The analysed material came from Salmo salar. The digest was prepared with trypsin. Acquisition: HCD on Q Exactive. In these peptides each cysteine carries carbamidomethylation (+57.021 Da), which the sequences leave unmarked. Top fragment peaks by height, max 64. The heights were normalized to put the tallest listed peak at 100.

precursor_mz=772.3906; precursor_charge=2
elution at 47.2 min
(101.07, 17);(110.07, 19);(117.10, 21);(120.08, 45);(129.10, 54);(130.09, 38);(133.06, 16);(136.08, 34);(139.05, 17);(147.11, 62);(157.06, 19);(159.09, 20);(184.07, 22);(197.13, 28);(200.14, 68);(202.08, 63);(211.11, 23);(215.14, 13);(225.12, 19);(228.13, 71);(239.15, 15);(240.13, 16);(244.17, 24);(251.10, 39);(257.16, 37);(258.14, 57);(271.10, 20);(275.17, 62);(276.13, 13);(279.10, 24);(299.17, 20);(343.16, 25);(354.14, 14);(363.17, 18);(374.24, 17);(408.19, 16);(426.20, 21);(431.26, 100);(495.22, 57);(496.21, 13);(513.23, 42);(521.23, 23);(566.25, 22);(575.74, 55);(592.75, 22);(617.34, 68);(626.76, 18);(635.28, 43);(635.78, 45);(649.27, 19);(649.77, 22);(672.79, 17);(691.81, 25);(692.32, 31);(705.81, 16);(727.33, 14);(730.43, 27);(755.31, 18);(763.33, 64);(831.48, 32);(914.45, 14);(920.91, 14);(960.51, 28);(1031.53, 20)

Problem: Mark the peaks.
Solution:
* 147.11 = y1
* 275.17 = y2
* 374.24 = y3
* 431.26 = y4
* 617.34 = y5
* 730.43 = y6
* 831.48 = y7
* 960.51 = y8
* 225.12 = b2
* 426.20 = b4
* 513.23 = b5
* 129.10 = y1-18
* 130.09 = y1-17
* 257.16 = y2-18
* 258.14 = y2-17
* 408.19 = b4-18
* 495.22 = b5-18
* 566.25 = b6-18
* 197.13 = a2
* 101.07 = Imm-Q
* 159.09 = Imm-W

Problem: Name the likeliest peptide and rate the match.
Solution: [-17.0265]-QLSNSAETLWGVQK
Posterior probability: 0.99

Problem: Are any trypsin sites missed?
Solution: Zero.

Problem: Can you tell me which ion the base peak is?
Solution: Ion: y4. m/z: 431.26. Corresponds to the last 4 residues (GVQK), charge 1+.

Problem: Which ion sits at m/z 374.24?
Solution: The identity of the m/z 374.24 peak is y3: the last 3 residues (VQK), charge 1+.